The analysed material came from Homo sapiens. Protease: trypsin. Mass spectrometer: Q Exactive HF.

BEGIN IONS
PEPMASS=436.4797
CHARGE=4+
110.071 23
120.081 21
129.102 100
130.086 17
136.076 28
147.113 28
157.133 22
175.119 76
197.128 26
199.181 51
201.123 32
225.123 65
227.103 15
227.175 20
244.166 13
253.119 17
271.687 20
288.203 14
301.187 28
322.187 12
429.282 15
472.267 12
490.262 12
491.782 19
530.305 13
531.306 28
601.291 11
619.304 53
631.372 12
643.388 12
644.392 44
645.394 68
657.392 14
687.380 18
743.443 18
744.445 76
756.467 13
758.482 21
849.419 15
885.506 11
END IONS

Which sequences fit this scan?
M(+15.99)EGDLKAPEVDIKGPK [99%]

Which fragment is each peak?
147.113 y1, 244.166 y2, 301.187 y3, 429.282 y4, 271.687 y5^2, 657.392 y6, 756.467 y7, 885.506 y8, 491.782 y9^2, 129.102 y1-H2O, 130.086 y1-NH3

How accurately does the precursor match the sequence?
A theoretical m/z of 436.4803 puts the error at -1.3 ppm.

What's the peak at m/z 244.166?
The signal at m/z 244.166 corresponds to y2, namely the last 2 residues (PK), charge 1+.

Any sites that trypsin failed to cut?
2; cleavage was missed after K6 and K13.

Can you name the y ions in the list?
y1, y2, y3, y4, y5, y6, y7, y8 and y9.